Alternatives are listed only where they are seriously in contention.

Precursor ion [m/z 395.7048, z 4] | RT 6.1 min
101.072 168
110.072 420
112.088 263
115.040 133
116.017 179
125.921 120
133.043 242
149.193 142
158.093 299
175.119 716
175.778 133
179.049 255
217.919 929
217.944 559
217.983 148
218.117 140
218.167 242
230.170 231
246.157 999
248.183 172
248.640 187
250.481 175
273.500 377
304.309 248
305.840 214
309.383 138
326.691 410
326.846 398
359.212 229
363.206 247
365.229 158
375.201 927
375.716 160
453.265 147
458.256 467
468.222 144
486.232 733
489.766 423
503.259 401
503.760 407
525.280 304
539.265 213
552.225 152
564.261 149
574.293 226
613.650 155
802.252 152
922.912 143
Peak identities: Q immonium 101.072, H immonium 110.072, R-NH3 immonium 112.088, C(cam) immonium 133.043, y1-NH3+ 158.093, y1+ 175.119, whole tag 230.170, y2+ 246.157, b2++ 248.640, b4+++ 250.481, b3++ 326.691, b1+ 359.212, y3+ 375.201, y4-NH3+ 486.232, y4+ 503.259, b6++ 503.760, y5+ 574.293
Rank 1: [TMT6plex]-EHRPPC[Carbamidomethyl]AQEAR, 99%
Modified residues: a TMT 6/10/11-plex tag on the N-terminus and carbamidomethylation on C6
Precursor error: +0.8 ppm
Observed mass: 1578.790 Da
Order not fixed by the main ion series: P5-C6

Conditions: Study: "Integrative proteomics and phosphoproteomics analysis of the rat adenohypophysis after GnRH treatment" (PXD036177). Biological source: Rattus norvegicus. Experimental condition: material: adenohypophysis; multiplexed conditions: negative control and GnRH (gonadorelin) treated. The enzyme used for digestion was trypsin. The spectra come from Q Exactive HF, and fragmentation was by HCD.